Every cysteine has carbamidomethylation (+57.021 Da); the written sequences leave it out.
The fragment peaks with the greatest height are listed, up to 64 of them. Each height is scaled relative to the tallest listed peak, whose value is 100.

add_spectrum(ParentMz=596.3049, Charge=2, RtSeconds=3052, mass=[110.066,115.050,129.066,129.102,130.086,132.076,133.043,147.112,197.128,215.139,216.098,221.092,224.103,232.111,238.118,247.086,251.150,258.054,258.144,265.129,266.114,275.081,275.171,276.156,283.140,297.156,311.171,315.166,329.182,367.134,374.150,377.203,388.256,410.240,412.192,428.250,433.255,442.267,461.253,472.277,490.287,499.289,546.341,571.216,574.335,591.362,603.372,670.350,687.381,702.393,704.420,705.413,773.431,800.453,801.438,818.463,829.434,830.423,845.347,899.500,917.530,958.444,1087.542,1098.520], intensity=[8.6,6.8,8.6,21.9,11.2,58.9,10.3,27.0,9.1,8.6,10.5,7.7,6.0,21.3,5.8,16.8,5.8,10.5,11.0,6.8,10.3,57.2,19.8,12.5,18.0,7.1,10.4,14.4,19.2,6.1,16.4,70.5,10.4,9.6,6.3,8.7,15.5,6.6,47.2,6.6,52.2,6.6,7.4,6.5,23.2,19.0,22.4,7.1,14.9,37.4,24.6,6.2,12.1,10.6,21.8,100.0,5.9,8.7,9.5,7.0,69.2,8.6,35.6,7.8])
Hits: {"NCVNTIITEK": "99%"}
Modified residues: only the fixed ones; Chemical formula: C49H86N14O18S; Monoisotopic mass: 1190.5965 Da; Mass error: -1.1 ppm; Backbone bonds with an ion: 8 of 9; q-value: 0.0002; Protein match: Succinyl-CoA:3-ketoacid-coenzyme A transferase (g.39555, A0A1B6GFN6); Residues: 458-467; Observed mass: 1190.595 Da
Interpreted peaks: 818.463: y7+; 377.203: y3+; 917.530: y8+; 275.081: b2+; 490.287: y4+; 147.112: y1+; 704.420: y6+; 603.372: y5+; 129.102: y1-H2O+; 801.438: y7-NH3+; 329.182: int. NTI; 247.086: a2+; 374.150: b3+; 315.166: int. VNT; 276.156: y2+; 130.086: y1-NH3+; 258.144: y2-H2O+; 800.453: y7-H2O+; 216.098: int. NT; 258.054: b2-NH3+; 311.171: int. NTI-H2O; 133.043: C(cam) immonium; 197.128: int. TI-H2O; 428.250: int. VNTI; 215.139: int. TI; 297.156: int. VNT-H2O; 472.277: y4-H2O+; 442.267: int. NTII

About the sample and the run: The sample was digested using trypsin. Instrument = Orbitrap Fusion Lumos.